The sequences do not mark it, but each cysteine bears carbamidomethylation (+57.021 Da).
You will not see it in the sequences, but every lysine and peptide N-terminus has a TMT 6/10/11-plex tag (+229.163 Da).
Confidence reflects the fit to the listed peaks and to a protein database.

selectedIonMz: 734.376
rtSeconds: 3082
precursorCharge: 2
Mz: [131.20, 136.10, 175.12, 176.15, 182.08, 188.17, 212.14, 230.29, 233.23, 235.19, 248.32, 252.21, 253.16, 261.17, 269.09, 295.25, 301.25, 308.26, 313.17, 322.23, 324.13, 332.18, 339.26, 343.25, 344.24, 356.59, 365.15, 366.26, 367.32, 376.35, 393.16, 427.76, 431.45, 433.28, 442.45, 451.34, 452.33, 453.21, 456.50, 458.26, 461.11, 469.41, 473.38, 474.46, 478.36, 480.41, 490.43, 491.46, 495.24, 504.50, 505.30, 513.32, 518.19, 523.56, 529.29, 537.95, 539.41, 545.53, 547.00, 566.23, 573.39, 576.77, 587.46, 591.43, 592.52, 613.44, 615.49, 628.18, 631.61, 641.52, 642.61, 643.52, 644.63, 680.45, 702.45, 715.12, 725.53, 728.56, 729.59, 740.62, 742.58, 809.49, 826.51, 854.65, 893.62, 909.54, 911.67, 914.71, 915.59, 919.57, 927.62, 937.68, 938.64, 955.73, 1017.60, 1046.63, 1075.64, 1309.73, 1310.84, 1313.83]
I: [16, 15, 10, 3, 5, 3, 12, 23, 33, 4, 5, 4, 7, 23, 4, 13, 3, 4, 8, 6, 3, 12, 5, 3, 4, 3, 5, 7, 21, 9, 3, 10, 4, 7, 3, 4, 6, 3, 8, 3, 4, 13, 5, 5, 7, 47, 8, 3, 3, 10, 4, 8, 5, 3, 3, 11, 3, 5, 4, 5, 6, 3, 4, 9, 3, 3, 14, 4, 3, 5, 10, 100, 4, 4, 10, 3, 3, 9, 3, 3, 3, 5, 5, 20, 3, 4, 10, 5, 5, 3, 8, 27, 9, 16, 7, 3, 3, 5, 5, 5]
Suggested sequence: HLYPNTPYAY
ID confidence: high
Modifications: only the fixed ones
Calculated mass: 1466.7397 Da
Intensity explained: 37%
Bond coverage: 7 of 9
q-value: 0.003
From protein: DNA repair nuclease/redox regulator APEX1 (APEX1, P27695)
Residues: 255-264
Organism: Homo sapiens
Neutral mass: 1466.737 Da
Specificity: one end was not made by the enzyme
Stretches of unproven order: P7-Y8, A9-Y10
What each peak is:
643.52 → b_3
480.41 → b_2
937.68 → b_6-H2O
367.32 → b_1
854.65 → b_5
955.73 → b_6
136.10 → imm(Y)
615.49 → a_3
728.56 → y_6
927.62 → a_6
513.32 → y_4
253.16 → y_2
644.63 → b_3 13C
729.59 → y_6 13C
725.53 → parent-H2O++
740.62 → b_4

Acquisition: Organism(s): Homo sapiens. Protease for the digest: trypsin. The instrument in this experiment was Orbitrap Fusion; ions were fragmented by HCD. MS2 resolution: low (0.5 m/z tolerance).